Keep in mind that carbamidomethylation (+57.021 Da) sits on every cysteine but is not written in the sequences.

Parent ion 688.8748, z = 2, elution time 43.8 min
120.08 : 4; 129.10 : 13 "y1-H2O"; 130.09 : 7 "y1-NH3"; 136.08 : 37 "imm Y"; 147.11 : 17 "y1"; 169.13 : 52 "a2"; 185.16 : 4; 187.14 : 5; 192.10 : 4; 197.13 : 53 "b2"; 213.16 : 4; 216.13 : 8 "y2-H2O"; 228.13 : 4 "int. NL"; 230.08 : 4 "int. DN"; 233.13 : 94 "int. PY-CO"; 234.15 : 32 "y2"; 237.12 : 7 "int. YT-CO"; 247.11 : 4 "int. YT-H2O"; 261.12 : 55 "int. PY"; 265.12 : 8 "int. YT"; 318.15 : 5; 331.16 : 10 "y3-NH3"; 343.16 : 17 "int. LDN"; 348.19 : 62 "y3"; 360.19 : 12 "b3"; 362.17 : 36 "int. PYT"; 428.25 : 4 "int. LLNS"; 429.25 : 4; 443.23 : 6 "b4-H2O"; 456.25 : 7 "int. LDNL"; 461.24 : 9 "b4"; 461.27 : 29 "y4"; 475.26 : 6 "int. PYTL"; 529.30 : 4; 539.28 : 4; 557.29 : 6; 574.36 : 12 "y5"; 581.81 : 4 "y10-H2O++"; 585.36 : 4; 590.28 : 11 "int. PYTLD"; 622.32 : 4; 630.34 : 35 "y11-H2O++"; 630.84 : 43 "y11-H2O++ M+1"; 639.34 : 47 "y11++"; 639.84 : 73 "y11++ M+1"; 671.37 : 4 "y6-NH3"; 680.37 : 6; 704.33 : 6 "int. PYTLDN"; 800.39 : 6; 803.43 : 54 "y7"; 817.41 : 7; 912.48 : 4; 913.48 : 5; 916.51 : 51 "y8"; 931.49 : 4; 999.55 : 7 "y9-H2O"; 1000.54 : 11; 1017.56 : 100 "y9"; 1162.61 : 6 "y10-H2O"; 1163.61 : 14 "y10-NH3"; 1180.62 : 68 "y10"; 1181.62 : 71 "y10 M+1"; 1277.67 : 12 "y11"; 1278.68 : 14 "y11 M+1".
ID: VPYTLDNLLNSK
Estimated confidence: near certain, 99%
PTMs: none
Precursor mass error: +0.2 ppm
Explained intensity: 93%
Neutral mass: 1375.735 Da

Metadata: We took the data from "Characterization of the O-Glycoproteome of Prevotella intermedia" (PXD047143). The biological source of the sample is Prevotella intermedia ATCC 25611 = DSM 20706. Recorded for this sample: strain: ATCC 25611. Protease used: trypsin. For these measurements the instrument was Orbitrap Fusion Lumos.